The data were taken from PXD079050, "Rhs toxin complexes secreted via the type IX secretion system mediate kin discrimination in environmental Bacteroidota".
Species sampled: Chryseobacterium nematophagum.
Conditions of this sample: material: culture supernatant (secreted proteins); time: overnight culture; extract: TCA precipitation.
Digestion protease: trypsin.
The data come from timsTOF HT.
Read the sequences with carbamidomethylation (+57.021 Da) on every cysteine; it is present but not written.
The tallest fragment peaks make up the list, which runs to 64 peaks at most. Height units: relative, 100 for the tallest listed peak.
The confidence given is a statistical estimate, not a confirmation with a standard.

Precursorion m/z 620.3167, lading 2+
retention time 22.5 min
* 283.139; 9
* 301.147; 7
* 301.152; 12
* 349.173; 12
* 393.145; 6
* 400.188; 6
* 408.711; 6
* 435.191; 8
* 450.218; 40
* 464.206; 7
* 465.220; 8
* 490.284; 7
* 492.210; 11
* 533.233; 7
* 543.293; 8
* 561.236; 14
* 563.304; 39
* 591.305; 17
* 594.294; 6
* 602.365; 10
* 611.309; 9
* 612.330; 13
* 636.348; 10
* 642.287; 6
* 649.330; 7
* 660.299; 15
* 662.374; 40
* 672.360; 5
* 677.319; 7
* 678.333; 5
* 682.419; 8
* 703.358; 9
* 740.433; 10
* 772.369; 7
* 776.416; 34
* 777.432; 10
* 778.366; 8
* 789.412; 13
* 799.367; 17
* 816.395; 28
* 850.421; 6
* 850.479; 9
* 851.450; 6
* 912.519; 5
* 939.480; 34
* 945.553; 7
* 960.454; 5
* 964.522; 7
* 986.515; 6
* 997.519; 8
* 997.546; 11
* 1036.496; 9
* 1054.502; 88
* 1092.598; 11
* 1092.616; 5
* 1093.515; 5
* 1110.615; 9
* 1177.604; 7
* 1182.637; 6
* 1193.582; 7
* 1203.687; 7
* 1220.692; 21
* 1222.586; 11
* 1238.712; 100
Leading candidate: GKDYNVLTSDK (confidence 99%)
Modifications: none | Intensity explained: 44% | Backbone bonds with an ion: 8 of 10 | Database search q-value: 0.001 | Order taken from the database: G1-K2, S9-D10
Peaks accounted for:
  349.173 y3+
  450.218 y4+
  563.304 y5+
  662.374 y6+
  776.416 y7+
  939.480 y8+
  1054.502 y9+
  301.152 b3+
  464.206 b4+
  677.319 b6+
  1093.515 b10+
  1036.496 y9-H2O+
  283.139 b3-H2O+
  561.236 b5-NH3+
  660.299 b6-NH3+
  649.330 a6+
  611.309 precursor-H2O++
  492.210 int(DYNV)